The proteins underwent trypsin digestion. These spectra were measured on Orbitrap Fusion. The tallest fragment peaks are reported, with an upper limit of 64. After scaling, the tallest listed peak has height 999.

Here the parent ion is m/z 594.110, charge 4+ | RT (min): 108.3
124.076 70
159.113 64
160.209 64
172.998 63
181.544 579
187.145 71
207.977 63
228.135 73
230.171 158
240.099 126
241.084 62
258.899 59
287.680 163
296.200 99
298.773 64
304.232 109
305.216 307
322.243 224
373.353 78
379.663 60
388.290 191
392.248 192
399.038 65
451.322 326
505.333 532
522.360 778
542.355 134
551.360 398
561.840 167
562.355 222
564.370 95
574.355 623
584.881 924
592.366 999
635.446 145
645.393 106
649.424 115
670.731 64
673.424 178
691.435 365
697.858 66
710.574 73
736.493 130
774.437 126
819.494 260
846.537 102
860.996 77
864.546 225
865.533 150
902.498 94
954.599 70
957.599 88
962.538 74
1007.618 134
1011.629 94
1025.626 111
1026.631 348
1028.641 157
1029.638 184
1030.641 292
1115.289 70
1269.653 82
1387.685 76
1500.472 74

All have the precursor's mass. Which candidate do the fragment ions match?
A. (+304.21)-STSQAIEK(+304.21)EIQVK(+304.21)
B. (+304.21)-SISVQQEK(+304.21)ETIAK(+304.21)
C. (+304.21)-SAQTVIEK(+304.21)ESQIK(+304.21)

It is B, (+304.21)-SISVQQEK(+304.21)ETIAK(+304.21). For the b and y ions, the match counts are 2 for A, 11 for B and 2 for C.

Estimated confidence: 0.99
Labelled peaks: y1+ at 451.322; y2+ at 522.360; y3+ at 635.446; y4+ at 736.493; y5+ at 865.533; y6++ at 649.424; b1+ at 392.248; b2+ at 505.333; b3+ at 592.366; b4+ at 691.435; b5+ at 819.494; b3-H2O+ at 574.355; b4-H2O+ at 673.424; b10-H2O++ at 860.996; a3+ at 564.370; internal-VQ at 228.135; internal-EK(+304.21) at 562.355; whole tag at 305.216